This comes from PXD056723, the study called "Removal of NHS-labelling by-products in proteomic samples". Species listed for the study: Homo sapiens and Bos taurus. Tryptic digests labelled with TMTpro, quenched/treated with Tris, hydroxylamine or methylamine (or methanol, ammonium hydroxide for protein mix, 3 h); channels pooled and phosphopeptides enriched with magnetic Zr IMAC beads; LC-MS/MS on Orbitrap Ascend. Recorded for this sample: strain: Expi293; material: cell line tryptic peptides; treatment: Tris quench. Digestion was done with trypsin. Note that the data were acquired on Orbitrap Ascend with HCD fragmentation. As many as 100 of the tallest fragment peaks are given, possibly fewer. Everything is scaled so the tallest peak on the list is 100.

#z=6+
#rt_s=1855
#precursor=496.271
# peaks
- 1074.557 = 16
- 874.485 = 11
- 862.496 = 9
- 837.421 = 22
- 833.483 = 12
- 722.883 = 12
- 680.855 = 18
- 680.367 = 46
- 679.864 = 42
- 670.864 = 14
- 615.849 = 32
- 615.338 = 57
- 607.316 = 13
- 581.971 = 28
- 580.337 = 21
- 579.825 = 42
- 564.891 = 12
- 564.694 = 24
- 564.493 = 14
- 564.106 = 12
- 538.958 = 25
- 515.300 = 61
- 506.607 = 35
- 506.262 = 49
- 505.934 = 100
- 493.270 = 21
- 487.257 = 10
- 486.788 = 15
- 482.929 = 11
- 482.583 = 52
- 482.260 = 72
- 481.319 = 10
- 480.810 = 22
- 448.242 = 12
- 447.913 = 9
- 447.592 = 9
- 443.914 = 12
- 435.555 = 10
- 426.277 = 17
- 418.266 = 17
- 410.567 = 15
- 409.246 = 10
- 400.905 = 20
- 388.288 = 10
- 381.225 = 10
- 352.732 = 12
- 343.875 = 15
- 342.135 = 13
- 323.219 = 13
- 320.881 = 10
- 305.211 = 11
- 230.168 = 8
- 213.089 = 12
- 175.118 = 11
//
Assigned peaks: b8+++ at 505.934 | b7+++ at 482.260 | y6++ at 515.300 | y8++ at 615.338 | y9++ M+1 at 680.367 | y7++ at 579.825 | y9++ at 679.864 | b10+++ at 581.971 | b9+++ at 538.958 | prec-H2O^6 at 493.270 | b5+++ at 400.905 | y4++ at 418.266 | b2++ at 426.277 | y8+++ at 410.567 | y6+++ at 343.875 | y5++ at 486.788 | y9-H2O++ at 670.864 | b7++ at 722.883 | b6+++ at 443.914 | y1+ at 175.118 | intact tag at 305.211
Peptide matches:
  (+304.21)-NK(+304.21)HPDEDAVEAEGHEVK(+304.21)R (secure)
Modifications: a TMTpro tag on the N-terminus, a TMTpro tag on K2 and a TMTpro tag on K17 | Calculated monoisotopic mass: 2971.5933 Da | Backbone bonds with an ion: 12 of 17 | Protein: Serine/threonine-protein phosphatase 4 regulatory subunit 2 (PPP4R2, Q9NY27) | Position in protein: 230-247 | Protein's organism: Homo sapiens | Neutral mass: 2971.582 Da